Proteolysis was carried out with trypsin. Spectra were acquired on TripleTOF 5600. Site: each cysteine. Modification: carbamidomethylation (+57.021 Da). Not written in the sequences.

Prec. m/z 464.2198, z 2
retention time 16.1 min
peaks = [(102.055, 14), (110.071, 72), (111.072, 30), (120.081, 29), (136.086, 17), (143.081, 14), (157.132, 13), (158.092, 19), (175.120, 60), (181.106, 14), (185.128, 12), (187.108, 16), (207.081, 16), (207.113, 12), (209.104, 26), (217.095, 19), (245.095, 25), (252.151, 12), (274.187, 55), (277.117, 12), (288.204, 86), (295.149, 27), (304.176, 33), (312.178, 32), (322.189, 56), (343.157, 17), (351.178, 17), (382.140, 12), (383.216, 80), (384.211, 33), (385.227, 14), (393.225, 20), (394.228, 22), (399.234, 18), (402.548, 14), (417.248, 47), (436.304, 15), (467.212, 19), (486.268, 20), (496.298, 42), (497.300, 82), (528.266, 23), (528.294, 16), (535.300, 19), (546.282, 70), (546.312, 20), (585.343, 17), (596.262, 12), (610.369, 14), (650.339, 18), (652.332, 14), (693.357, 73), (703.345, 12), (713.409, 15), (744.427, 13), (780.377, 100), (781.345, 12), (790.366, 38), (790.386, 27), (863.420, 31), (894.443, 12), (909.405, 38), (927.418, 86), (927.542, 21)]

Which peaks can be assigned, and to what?
- 175.120: y_1 +R
- 288.204: y_2 +L
- 417.248: y_3 +E
- 546.282: y_4 +E
- 693.357: y_5 +F
- 780.377: y_6 +S
- 382.140: b_3 +M[+15.9949]SF
- 158.092: y_1-NH3
- 399.234: y_3-H2O
- 207.081: a_2
- 102.055: immonium E
- 120.081: immonium F

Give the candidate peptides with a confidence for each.
M[+15.9949]SFEELR - 0.90

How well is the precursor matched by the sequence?
With a calculated m/z of 464.2157, the error comes to +8.9 ppm.

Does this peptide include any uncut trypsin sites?
No missed sites.